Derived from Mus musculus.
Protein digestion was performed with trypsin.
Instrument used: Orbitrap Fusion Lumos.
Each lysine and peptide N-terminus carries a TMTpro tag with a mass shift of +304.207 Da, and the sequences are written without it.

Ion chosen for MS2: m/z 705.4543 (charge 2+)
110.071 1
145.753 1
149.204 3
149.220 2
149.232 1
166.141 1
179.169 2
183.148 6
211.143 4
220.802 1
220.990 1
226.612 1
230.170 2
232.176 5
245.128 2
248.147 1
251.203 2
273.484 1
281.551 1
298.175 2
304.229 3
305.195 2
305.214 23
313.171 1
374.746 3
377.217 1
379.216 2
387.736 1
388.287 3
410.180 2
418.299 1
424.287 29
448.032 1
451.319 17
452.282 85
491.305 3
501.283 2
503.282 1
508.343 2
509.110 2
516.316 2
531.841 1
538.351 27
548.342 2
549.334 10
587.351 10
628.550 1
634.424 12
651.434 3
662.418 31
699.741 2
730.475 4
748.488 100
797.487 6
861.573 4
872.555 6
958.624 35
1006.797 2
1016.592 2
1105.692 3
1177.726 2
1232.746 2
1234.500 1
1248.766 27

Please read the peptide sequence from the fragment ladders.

Precursor record: m/z 705.4543 | charge 2+ | neutral mass 1408.894 Da.

For the y series, read from the C-terminus and start from water plus a proton (19.018):
y1 451.319: +432.301 = K(+304.21)
y2 538.351: +87.032 = S
y3 651.434: +113.083 = L/I
y4 748.488: +97.054 = P
y5 861.573: +113.085 = L/I
y6 958.624: +97.051 = P
End of the y ladder to MH+: 451.28 = F with the terminal +304.21

b ions, from the N-terminus, starting at a proton (1.007):
b1 452.282: +451.275 = F with the terminal +304.21
b2 549.334: +97.052 = P
b3 662.418: +113.084 = L/I
b5 872.555: +210.137 = a gap (could be L/I + P, in either order)
From: last b ion; to: whole peptide (MH+ - H2O); difference: 519.34 = a gap (could be K(+304.21) + S, in either order)

Sequence matched: FPIPISK (theoretical mass 1408.894 Da). Note that the steps do not separate L from I.

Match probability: 0.95
Peak annotations:
m/z 451.319: y1
m/z 538.351: y2
m/z 651.434: y3
m/z 748.488: y4
m/z 374.746: y4^2
m/z 861.573: y5
m/z 958.624: y6
m/z 452.282: b1
m/z 549.334: b2
m/z 662.418: b3
m/z 872.555: b5
m/z 730.475: y4-H2O
m/z 424.287: a1
m/z 634.424: a3
m/z 183.148: int(PI-CO)
m/z 211.143: int(PI)
m/z 298.175: int(PIS)
m/z 305.214: cleaved tag